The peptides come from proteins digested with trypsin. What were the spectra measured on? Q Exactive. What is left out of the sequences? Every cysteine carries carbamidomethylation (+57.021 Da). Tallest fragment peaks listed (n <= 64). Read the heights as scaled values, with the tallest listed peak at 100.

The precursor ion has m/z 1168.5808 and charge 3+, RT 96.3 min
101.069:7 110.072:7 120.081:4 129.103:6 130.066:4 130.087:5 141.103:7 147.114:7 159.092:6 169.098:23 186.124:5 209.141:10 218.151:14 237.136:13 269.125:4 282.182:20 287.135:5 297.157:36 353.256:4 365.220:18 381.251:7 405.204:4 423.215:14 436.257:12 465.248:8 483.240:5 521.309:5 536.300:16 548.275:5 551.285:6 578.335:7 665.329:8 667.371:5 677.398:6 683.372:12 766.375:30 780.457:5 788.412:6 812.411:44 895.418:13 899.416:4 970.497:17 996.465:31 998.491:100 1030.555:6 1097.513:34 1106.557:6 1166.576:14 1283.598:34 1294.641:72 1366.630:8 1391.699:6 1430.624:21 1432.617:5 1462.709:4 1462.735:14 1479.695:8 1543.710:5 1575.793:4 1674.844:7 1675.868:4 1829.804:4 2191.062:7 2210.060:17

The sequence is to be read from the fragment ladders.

The uncharged mass of the precursor at m/z 1168.5808 (3+) is 3502.721 Da.

y series, C-terminal end first, starting from the mass of water plus a proton (19.018):
y1 147.114: +128.096 = K
y2 218.151: +71.037 = A
y3 365.220: +147.069 = F
y4 436.257: +71.037 = A
y5 551.285: +115.028 = D
y6 665.329: +114.044 = N
y7 766.375: +101.046 = T
y8 895.418: +129.043 = E
y9 996.465: +101.047 = T
y10 1097.513: +101.048 = T
y11 1283.598: +186.085 = W
y12 1430.624: +147.026 = M(+15.99)
y13 1543.710: +113.086 = L/I
What is left from the last y ion to MH+: 1960.02 = a stretch of undetermined residues

From the N-terminus, the b series, with one proton (1.007) as its origin:
b2 237.136: +236.129 = maybe H + V; order not shown
b3 423.215: +186.079 = W
b4 536.300: +113.085 = L/I
b5 683.372: +147.072 = F
b6 812.411: +129.039 = E
b7 998.491: +186.080 = W
b9 1166.576: +168.085 = maybe A + P; order not shown
b10 1294.641: +128.065 = Q
b11 1391.699: +97.058 = P
b12 1462.735: +71.036 = A

The complement of y 1543.710 lies 498.29 from b 1462.735: a stretch of undetermined residues

That gives {236.129}WLFEW{168.085}QPA{498.29}LM(+15.99)WTTETNDAFAK; these steps do not settle the rest. L = Leu or Ile.

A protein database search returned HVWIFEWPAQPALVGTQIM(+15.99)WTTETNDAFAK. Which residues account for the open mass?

Gap 236.129 -> HV (236.127)
Gap 168.085 -> PA (168.090)
Gap 498.29 -> LVGTQ (498.280)
Whole peptide: calculated 3502.702 Da, measured 3502.721.

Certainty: probable, 90%
Fragment assignments:
* 110.072 = Imm-H
* 120.081 = Imm-F
* 129.103 = y1-18
* 130.087 = y1-17
* 141.103 = int. PA-28
* 147.114 = y1
* 159.092 = Imm-W
* 169.098 = int. PA
* 209.141 = a2
* 218.151 = y2
* 237.136 = b2
* 269.125 = int. GTQ-18
* 282.182 = int. PAL
* 287.135 = int. GTQ
* 297.157 = int. PAQ
* 365.220 = y3
* 381.251 = int. PALV
* 405.204 = b3-18
* 423.215 = b3
* 436.257 = y4
* 465.248 = int. PAQPA
* 483.240 = int. WPAQ
* 536.300 = b4
* 548.275 = b8(2+)
* 551.285 = y5
* 578.335 = int. PAQPAL
* 665.329 = y6
* 683.372 = b5
* 766.375 = y7
* 788.412 = b13(2+)
* 812.411 = b6
* 895.418 = y8
* 970.497 = a7
* 996.465 = y9
* 998.491 = b7
* 1097.513 = y10
* 1166.576 = b9
* 1283.598 = y11
* 1294.641 = b10
* 1366.630 = y12-64
* 1391.699 = b11
* 1430.624 = y12
* 1462.735 = b12
* 1543.710 = y13
* 1674.844 = y29-18(2+)